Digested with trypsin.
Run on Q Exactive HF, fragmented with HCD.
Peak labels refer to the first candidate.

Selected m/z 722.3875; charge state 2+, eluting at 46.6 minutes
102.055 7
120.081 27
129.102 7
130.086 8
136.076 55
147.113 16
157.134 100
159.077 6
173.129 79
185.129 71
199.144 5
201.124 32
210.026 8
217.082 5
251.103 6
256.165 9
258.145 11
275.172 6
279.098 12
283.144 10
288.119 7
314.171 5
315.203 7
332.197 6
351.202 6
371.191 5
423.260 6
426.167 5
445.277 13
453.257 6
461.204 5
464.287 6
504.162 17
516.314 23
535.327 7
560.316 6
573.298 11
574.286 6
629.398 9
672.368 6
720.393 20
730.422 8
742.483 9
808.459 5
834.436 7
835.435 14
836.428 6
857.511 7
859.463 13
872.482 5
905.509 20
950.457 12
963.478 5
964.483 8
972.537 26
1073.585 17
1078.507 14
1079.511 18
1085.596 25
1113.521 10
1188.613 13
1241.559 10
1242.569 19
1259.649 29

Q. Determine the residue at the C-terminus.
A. Lysine, written K.

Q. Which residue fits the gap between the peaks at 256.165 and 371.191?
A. The gap equals 115.026 and corresponds to aspartate (D), which has a residue mass of 115.027.

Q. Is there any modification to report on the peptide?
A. Yes. Reportable: deamidation on N6.

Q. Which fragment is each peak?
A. 147.11 = y1 +K | 275.17 = y2 +Q | 445.28 = y4 +GL | 516.31 = y5 +A | 629.40 = y6 +I | 742.48 = y7 +L | 857.51 = y8 +D | 972.54 = y9 +N(deam) | 1073.59 = y10 +T | 1188.61 = y11 +D | 1259.65 = y12 +A | 185.13 = b2 +AI | 256.17 = b3 +A | 371.19 = b4 +D | 129.10 = y1-H2O | 130.09 = y1-NH3 | 258.15 = y2-NH3 | 157.13 = a2 | 288.12 = int ADT

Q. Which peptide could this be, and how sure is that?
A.
* AIADTN(deam)DLIAGLQK	99%

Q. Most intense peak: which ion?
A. The peak at m/z 157.134 is a2: the first 2 residues (AI), charge 1+, minus CO.

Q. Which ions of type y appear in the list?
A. y1, y2, y4, y5, y6, y7, y8, y9, y10, y11 and y12.

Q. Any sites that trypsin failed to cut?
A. There are none.